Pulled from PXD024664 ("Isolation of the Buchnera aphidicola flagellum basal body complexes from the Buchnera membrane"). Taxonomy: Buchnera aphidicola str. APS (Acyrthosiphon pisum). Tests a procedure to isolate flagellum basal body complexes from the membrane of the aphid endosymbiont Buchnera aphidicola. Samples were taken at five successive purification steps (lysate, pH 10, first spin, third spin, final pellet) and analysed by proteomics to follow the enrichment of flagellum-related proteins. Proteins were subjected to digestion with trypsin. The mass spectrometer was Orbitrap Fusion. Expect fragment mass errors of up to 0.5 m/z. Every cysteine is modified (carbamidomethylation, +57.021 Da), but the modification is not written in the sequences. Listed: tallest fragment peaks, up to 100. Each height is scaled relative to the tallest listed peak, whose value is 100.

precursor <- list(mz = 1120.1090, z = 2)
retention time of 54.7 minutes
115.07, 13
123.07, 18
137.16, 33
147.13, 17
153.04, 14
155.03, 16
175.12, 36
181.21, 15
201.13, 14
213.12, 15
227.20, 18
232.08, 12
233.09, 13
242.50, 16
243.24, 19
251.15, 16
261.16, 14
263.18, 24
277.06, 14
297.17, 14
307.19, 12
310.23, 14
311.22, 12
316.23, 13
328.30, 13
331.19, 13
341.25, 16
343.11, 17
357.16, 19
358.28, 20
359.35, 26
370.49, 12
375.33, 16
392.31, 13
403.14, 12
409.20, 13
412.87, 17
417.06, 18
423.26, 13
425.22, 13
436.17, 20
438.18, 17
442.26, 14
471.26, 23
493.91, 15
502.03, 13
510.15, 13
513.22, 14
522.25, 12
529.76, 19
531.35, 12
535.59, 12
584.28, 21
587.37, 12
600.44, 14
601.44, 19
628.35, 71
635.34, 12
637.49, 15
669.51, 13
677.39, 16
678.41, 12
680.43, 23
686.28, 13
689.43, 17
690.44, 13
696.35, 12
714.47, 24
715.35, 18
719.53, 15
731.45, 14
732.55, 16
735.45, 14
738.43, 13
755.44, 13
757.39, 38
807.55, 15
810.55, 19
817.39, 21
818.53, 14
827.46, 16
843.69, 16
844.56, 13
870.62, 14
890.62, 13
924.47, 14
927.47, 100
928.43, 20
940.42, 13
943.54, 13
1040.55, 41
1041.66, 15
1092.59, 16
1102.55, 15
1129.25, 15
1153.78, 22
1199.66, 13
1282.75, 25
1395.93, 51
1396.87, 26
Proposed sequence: LFNQNNIIEIIGLEPNLER
How sure: 99%
Modified residues: none; Formula: C100H163N27O31; Theoretical neutral mass: 2238.2008 Da; Bonds covered: 13 of 18; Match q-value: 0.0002; Protein match: Flagellar biosynthesis protein FlhA (flhA, P57335); Location: 593-611
Annotated peaks: y8 (927.47); y5 (628.35); y12 (1395.93); y9 (1040.55); y6 (757.39); y1 (175.12); y12 iso1 (1396.87); y11 (1282.75); y10 (1153.78); y8 iso1 (928.43); b3-NH3 (358.28); b3-H2O (357.16); b2-H2O (243.24); b7-NH3 (827.46); b3 (375.33); y9 iso1 (1041.66); y7 (870.62); b6 (731.45); b2 (261.16); a2 (233.09); b10 (1199.66); b8-NH3 (940.42); y4 (531.35)